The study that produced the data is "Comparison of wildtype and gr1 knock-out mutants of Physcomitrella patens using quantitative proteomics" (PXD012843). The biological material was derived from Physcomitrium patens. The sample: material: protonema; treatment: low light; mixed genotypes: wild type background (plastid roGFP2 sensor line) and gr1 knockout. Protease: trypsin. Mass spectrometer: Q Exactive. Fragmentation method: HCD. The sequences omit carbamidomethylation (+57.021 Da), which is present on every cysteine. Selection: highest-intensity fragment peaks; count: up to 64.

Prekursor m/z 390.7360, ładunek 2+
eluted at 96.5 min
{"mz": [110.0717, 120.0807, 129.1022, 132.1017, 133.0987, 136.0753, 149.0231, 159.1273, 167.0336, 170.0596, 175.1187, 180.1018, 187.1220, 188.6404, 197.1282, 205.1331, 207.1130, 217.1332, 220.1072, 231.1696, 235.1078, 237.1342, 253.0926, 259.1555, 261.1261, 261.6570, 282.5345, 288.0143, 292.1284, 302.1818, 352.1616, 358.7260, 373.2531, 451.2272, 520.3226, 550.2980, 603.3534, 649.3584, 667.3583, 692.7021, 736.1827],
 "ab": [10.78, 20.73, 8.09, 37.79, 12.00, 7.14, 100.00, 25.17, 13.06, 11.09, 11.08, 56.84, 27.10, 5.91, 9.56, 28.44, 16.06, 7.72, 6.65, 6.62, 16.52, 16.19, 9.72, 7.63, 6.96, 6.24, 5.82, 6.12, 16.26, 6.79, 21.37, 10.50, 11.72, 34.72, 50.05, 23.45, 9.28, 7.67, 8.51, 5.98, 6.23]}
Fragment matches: 110.0717: Imm-H, 132.1017: y1, 231.1696: y2, 237.1342: b2, 352.1616: b3, 451.2272: b4, 550.2980: b5
Putative IDs:
1) VHDVVVL (confident)
Elemental formula: C36H61N9O10
Calculated monoisotopic mass: 779.4541 Da
Bond coverage: 5 of 6
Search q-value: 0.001
Protein match: Uridine 5'-monophosphate synthase (LOC112280381, A9RSH8)
Residues: 142-148
Organism: Physcomitrium patens
Termini: one end was not made by the enzyme
Order not fixed by the main ion series: V1-H2